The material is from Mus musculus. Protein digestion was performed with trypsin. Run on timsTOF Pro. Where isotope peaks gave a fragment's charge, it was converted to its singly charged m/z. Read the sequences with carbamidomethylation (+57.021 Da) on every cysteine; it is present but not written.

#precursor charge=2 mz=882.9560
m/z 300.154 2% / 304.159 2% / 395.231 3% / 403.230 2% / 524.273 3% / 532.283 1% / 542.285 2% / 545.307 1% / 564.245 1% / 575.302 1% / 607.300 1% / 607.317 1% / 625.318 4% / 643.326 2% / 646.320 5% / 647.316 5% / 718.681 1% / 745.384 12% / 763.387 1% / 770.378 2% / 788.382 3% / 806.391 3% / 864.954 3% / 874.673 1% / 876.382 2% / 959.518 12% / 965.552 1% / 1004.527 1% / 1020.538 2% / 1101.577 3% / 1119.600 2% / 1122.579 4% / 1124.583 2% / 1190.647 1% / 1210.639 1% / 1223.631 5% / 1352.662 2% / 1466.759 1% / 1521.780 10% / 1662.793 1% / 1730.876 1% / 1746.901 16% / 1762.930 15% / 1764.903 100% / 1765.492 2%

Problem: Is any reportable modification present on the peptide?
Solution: Yes, namely hydroxyisobutyrylation on K8.

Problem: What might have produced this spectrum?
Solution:
* ELGLETYK[hydroxyisobutyryl]VNEVER (fairly confident, 90%)

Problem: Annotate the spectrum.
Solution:
m/z 300.154: b3
m/z 304.159: y2
m/z 395.231: b4-H2O
m/z 403.230: y3
m/z 524.273: b5-H2O
m/z 532.283: y4
m/z 542.285: b5
m/z 625.318: b6-H2O
m/z 643.326: b6
m/z 646.320: y5
m/z 745.384: y6
m/z 788.382: b7-H2O
m/z 806.391: b7
m/z 959.518: y7
m/z 1020.538: b8
m/z 1101.577: b9-H2O
m/z 1119.600: b9
m/z 1122.579: y8
m/z 1223.631: y9
m/z 1352.662: y10
m/z 1764.903: precursor